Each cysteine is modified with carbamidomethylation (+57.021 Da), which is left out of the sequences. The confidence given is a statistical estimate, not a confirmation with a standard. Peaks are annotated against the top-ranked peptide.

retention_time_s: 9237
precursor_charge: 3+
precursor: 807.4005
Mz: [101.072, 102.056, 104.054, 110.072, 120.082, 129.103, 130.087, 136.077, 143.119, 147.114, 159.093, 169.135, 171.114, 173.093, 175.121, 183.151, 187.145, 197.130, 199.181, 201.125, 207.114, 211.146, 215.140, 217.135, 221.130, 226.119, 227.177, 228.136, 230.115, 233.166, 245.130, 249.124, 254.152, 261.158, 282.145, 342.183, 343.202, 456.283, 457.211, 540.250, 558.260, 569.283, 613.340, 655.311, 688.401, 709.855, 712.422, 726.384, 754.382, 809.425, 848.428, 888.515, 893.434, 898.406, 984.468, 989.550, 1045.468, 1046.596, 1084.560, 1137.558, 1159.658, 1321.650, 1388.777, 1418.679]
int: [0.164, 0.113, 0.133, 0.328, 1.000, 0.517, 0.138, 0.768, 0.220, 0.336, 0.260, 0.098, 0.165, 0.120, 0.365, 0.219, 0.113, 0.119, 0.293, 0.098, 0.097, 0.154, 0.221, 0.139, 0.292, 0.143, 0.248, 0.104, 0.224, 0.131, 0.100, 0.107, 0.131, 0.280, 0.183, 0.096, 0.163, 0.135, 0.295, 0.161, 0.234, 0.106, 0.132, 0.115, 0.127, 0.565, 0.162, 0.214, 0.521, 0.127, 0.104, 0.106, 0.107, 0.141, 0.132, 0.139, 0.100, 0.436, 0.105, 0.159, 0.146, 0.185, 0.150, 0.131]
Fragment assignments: 147.114 = y1 | 261.158 = y2 | 893.434 = y7 | 1137.558 = y9 | 569.283 = y9^2 | 1321.650 = y11 | 1418.679 = y12 | 709.855 = y12^2 | 249.124 = b2 | 129.103 = y1-H2O | 130.087 = y1-NH3 | 221.130 = a2 | 282.145 = PPS internal | 342.183 = FPP internal | 457.211 = PPFD internal | 558.260 = PPFDT internal | 655.311 = PPFDTP internal | 102.056 = immonium E | 120.082 = immonium F
Putative peptide: TFPPFDTPVPPSPFENEFLNK
Certainty: very likely
Alternatives: none in contention
Modified residues: none | Theoretical neutral mass: 2419.1736 Da | Precursor error: +2.5 ppm | Matched intensity: 37% | Bond coverage: 7 of 20 | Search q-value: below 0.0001

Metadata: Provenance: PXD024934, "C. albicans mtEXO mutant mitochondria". Organism of origin: Candida albicans. Recorded for this sample: material: isolated mitochondria; extract: FASP trypsin digest. Enzymatic digestion was performed using trypsin. The instrument in this experiment was LTQ Orbitrap Elite; ions were fragmented by HCD.